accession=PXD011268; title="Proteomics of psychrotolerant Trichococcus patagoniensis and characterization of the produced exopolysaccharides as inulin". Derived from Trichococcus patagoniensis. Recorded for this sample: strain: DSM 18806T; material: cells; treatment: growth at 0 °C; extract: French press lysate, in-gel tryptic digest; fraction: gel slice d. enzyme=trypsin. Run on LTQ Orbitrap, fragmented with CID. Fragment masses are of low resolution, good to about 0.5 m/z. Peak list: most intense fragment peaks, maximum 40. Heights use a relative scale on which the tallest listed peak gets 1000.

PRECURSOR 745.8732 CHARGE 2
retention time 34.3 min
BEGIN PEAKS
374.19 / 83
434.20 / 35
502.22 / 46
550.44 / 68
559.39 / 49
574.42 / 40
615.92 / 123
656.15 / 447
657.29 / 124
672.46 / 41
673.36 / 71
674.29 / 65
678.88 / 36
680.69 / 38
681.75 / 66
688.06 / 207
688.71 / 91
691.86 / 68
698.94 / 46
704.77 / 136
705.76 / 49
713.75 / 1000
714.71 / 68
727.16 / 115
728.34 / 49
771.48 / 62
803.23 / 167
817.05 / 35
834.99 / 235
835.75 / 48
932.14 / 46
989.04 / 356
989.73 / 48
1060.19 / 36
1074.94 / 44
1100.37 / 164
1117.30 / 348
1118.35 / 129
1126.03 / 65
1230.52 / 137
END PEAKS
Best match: M(+15.99)LIQWFPGHM(+15.99)AK
Estimated confidence: confident
Modifications: oxidation on M1 and oxidation on M10 | Elemental formula: C69H103N17O16S2 | Calculated monoisotopic mass: 1489.7210 Da | Error: +7.3 ppm | Matched intensity: 50% | From protein: Ribosome biogenesis GTPase A (C8U37_10814, A0A2T5IKU9) | Residues: 1-12 | Protein's organism: Trichococcus patagoniensis | Observed mass: 1489.732 Da
Matched peaks: y6 at 656.15; y7 at 803.23; y8 at 989.04; y9 at 1117.30; y10 at 1230.52; y10^2 at 615.92; b3 at 374.19; b5 at 688.06; b6 at 834.99; b7 at 932.14; y9-NH3 at 1100.37; y6 M+1 at 657.29; y9 M+1 at 1118.35